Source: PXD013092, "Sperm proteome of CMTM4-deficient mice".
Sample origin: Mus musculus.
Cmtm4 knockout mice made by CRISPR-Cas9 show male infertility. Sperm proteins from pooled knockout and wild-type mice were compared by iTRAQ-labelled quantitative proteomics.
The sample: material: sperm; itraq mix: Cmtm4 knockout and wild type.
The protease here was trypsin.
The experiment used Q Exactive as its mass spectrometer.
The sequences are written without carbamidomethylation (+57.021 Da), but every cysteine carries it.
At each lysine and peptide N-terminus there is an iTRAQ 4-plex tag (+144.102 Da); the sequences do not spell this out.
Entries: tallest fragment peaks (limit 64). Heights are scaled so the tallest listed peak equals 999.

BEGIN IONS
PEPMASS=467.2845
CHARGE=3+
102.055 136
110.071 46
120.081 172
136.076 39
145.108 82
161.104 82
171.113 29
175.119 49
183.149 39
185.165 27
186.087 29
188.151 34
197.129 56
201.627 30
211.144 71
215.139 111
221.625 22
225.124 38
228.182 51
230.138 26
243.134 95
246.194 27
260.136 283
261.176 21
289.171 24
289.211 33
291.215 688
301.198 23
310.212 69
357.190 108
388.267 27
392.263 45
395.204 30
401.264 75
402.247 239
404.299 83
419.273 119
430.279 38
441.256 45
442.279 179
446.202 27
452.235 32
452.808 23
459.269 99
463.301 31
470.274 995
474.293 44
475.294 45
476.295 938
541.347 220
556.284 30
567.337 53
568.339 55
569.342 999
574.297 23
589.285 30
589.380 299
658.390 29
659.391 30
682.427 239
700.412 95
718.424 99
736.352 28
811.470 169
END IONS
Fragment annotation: y1 +K (291.215), y2 +Q (419.273), y3 +G (476.295), y4 +L (589.380), y5 +E (718.424), b1 +D (260.136), b2 +P (357.190), b3 +L (470.274), b4 +V (569.342), b5 +I (682.427), b6 +E (811.470), y2-H2O (401.264), y2-NH3 (402.247), y2-NH3++ (201.627), y3-NH3 (459.269), y3-NH3++ (230.138), y5-H2O (700.412), a3 (442.279), a4 (541.347), internal-LG (171.113), internal-PL-CO (183.149), internal-GQ (186.087), internal-PL (211.144), internal-IE-CO (215.139), internal-IE-H2O (225.124), internal-IE (243.134), internal-PLV (310.212), immonium E (102.055), cleaved tag (145.108)
Peptide call: DPLVIELGQK - high
Molecular formula: C58[13C]6H110N14[15N]2O18
Calculated mass: 1398.8326 Da
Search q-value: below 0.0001
Taxon: Mus musculus
Residues whose order the peaks leave open: none